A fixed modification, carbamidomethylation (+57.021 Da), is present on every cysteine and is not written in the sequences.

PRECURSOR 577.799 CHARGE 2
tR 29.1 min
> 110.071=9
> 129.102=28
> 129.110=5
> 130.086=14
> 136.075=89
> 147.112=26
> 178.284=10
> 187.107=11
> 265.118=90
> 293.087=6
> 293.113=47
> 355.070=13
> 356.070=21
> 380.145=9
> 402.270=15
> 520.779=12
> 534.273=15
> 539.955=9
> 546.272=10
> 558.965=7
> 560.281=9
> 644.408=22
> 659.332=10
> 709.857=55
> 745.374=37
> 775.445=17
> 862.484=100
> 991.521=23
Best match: YESMK[GG]AALK
Confidence in the match: 99%
PTMs: a diglycine remnant of ubiquitin on K5
Molecular formula: C50H83N13O16S
Intensity explained: 67%
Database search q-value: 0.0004
Organism: Mus musculus
Measured neutral mass: 1153.583 Da
Residues whose order the peaks leave open: A6-L8
Marked peaks:
> 110.071=9 unassigned
> 129.102=28 y1-H2O+
> 129.110=5 unassigned
> 130.086=14 y1-NH3+
> 136.075=89 Imm-Y
> 147.112=26 y1+
> 178.284=10 unassigned
> 187.107=11 unassigned
> 265.118=90 a2+
> 293.087=6 unassigned
> 293.113=47 b2+
> 355.070=13 unassigned
> 356.070=21 unassigned
> 380.145=9 b3+
> 402.270=15 y4+
> 520.779=12 unassigned
> 534.273=15 unassigned
> 539.955=9 unassigned
> 546.272=10 unassigned
> 558.965=7 unassigned
> 560.281=9 unassigned
> 644.408=22 y5+
> 659.332=10 unassigned
> 709.857=55 unassigned
> 745.374=37 unassigned
> 775.445=17 y6+
> 862.484=100 y7+
> 991.521=23 y8+

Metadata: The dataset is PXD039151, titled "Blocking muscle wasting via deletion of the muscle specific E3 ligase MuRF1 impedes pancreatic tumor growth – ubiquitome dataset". The sample under study is from Mus musculus. Recorded for this sample: material: tibialis anterior muscle (pooled); extract: diGly (K-ε-GG) ubiquitin remnant peptide enrichment. Peptides were generated by digestion with trypsin. Instrument used: Orbitrap Fusion Lumos. Fragmentation used: HCD.